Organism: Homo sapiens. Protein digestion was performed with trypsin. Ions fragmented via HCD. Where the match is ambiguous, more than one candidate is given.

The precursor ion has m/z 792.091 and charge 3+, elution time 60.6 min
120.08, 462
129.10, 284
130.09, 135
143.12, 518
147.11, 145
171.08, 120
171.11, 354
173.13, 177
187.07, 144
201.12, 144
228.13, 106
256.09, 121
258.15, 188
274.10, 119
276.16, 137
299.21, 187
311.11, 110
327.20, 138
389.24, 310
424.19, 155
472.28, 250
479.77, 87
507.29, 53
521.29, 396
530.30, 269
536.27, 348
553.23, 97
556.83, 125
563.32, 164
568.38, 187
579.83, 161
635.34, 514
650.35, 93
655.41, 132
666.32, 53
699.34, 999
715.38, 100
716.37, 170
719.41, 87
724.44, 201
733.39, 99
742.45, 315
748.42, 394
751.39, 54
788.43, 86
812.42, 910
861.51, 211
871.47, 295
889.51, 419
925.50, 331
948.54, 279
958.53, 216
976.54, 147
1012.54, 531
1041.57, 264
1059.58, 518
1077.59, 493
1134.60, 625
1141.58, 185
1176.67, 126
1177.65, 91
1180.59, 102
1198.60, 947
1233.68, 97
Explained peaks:
| m/z | ion |
|---|---|
| 147.11 | y(1)+ +K |
| 276.16 | y(2)+ +E |
| 389.24 | y(3)+ +L |
| 536.27 | y(4)+ +M[Oxidation] |
| 699.34 | y(5)+ +Y |
| 812.42 | y(6)+ +L |
| 925.50 | y(7)+ +L |
| 1012.54 | y(8)+ +S |
| 1141.58 | y(9)+ +E |
| 1198.60 | y(10)+ +G |
| 171.11 | b(2)+ +AV |
| 228.13 | b(3)+ +G |
| 327.20 | b(4)+ +V |
| 568.38 | b(6)+ +KL |
| 655.41 | b(7)+ +S |
| 742.45 | b(8)+ +S |
| 889.51 | b(9)+ +F |
| 976.54 | b(10)+ +S |
| 1077.59 | b(11)+ +T |
| 1176.67 | b(12)+ +V |
| 1233.68 | b(13)+ +G |
| 129.10 | y(1)-H2O+ |
| 130.09 | y(1)-NH3+ |
| 258.15 | y(2)-H2O+ |
| 472.28 | y(4)-CH4SO+ |
| 635.34 | y(5)-CH4SO+ |
| 748.42 | y(6)-CH4SO+ |
| 861.51 | y(7)-CH4SO+ |
| 948.54 | y(8)-CH4SO+ |
| 1134.60 | y(10)-CH4SO+ |
| 1180.59 | y(10)-H2O+ |
| 724.44 | b(8)-H2O+ |
| 958.53 | b(10)-H2O+ |
| 479.77 | b(10)-H2O++ |
| 1059.58 | b(11)-H2O+ |
| 530.30 | b(11)-H2O++ |
| 579.83 | b(12)-H2O++ |
| 716.37 | b(15)-H2O++ |
| 143.12 | a(2)+ |
| 299.21 | a(4)+ |
| 173.13 | int LS-CO |
| 187.07 | int GE |
| 201.12 | int LS |
| 256.09 | int GES-H2O |
| 274.10 | int GES |
| 311.11 | int YM[Oxidation] |
| 424.19 | int LYM[Oxidation] |
| 553.23 | int YM[Oxidation]LE |
| 120.08 | imm F |
Assignment: AVGVKLSSFSTVGESLLYM[Oxidation]LEK
Assignment confidence: 99%
Chemical formula: C107H176N24O34S | Bond coverage: 19 of 21 | Neutral mass: 2373.251 Da | Order taken from the database: A1-V2, K5-L6